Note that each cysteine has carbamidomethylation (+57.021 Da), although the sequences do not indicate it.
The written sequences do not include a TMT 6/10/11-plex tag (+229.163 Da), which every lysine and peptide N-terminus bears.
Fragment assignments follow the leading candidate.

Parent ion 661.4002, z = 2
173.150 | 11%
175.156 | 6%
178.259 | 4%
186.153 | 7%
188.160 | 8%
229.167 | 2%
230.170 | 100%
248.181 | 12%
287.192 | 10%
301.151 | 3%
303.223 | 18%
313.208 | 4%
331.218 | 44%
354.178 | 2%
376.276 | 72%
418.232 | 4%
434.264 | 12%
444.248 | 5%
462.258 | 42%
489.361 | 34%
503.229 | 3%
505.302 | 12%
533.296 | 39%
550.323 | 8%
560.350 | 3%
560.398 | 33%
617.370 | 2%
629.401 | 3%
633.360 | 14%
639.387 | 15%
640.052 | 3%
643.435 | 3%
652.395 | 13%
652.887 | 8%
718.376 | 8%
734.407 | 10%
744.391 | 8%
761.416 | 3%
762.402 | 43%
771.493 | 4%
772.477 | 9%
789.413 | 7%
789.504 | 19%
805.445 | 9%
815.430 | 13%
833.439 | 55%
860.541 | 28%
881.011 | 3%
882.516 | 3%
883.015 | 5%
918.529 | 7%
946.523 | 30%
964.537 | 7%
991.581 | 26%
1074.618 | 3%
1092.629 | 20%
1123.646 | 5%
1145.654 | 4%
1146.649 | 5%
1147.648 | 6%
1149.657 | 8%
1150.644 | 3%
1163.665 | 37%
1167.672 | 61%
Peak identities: 376.276 = y1, 489.361 = y2, 560.398 = y3, 789.504 = y5, 860.541 = y6, 991.581 = y7, 331.218 = b1, 462.258 = b2, 533.296 = b3, 762.402 = b5, 833.439 = b6, 946.523 = b7, 643.435 = y4-H2O, 771.493 = y5-H2O, 772.477 = y5-NH3, 444.248 = b2-H2O, 744.391 = b5-H2O, 815.430 = b6-H2O, 303.223 = a1, 434.264 = a2, 505.302 = a3, 734.407 = a5, 805.445 = a6, 918.529 = a7, 652.395 = precursor-H2O²⁺, 652.887 = precursor-NH3²⁺, 301.151 = int AQT, 230.170 = intact tag
Sequences that fit:
- TMAQTAIK [0.99]
Calculated mass: 1320.7841 Da; Mass error: +1.3 ppm; Intensity explained: 69%; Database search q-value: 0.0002; Protein: CUGBP Elav-like family member 1 isoform X1 (Celf1, A0A9J7GB75); Position in protein: 232-239; Observed mass: 1320.786 Da

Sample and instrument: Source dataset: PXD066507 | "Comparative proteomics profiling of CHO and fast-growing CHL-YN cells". Species sampled: Cricetulus griseus. Sample details: tmt channels: CHO-K1-IgG cells, CHL-YN-IgG cells, lung tissue (triplicates); fraction: 12. Digestion protease: trypsin. Data were collected with HCD fragmentation on Orbitrap Fusion Lumos.